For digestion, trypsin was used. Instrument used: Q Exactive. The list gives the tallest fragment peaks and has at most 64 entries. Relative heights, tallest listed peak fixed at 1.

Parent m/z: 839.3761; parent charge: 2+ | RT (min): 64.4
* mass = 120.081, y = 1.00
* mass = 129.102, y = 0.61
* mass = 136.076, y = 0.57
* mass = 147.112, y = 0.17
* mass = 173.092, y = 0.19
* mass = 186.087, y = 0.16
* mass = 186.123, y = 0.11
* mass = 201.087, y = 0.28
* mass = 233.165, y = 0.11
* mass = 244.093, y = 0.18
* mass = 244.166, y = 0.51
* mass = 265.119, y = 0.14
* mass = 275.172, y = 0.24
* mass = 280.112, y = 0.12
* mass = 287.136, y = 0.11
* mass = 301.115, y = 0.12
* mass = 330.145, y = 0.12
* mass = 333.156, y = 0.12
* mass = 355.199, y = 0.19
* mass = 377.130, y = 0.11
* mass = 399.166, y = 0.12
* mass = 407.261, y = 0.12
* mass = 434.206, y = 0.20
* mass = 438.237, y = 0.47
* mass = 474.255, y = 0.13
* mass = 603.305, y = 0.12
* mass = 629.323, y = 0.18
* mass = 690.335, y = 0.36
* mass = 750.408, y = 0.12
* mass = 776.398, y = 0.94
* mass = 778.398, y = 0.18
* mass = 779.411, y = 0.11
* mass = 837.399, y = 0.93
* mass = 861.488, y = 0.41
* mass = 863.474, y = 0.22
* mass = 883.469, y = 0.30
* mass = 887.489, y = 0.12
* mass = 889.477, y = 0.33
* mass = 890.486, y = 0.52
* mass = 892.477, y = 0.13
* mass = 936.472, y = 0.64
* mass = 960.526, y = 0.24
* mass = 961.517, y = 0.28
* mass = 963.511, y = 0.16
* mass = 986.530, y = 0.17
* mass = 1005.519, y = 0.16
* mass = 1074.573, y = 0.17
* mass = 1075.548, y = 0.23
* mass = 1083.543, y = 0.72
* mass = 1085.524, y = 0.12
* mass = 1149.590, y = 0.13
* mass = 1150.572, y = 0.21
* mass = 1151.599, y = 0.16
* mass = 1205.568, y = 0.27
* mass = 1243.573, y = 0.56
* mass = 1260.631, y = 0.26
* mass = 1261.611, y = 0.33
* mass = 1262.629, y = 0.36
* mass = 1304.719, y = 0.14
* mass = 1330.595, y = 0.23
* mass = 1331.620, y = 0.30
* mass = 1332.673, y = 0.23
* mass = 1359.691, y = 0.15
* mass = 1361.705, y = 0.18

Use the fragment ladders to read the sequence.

The precursor has m/z 839.3761 and charge 2+, which gives a neutral mass of 1676.738 Da.

From the C-terminus, the y series, with water plus one proton (19.018) as its origin:
y1 147.112: +128.094 = K
y2 244.166: +97.054 = P
y4 474.255: +230.089 = a gap consistent with E + T, or M + V
y5 603.305: +129.050 = E
y6 690.335: +87.030 = S
y7 837.399: +147.064 = F
y8 936.472: +99.073 = V
y9 1083.543: +147.071 = F
y10 1243.573: +160.030 = C(+57.02)
y11 1330.595: +87.022 = S
MH+ minus the last y ion: 347.15 = an unassigned stretch

That gives <347.15>SC[+57.0215]FVFSE<230.089>PK; these steps do not settle the rest.

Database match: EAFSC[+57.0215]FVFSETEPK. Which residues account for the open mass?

EAF weighs 347.148, for the gap of 347.15.
TE weighs 230.090, for the gap of 230.089.
Peptide mass: 1676.739 Da (calculated).

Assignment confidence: 0.99
Peak annotations:
- 120.08: immonium F
- 129.10: y1-H2O+
- 147.11: y1+
- 173.09: a2+
- 201.09: b2+
- 244.17: y2+
- 330.15: b3-H2O+
- 355.20: y3-H2O+
- 474.26: y4+
- 603.31: y5+
- 690.34: y6+
- 837.40: y7+
- 936.47: y8+
- 1083.54: y9+
- 1243.57: y10+
- 1330.60: y11+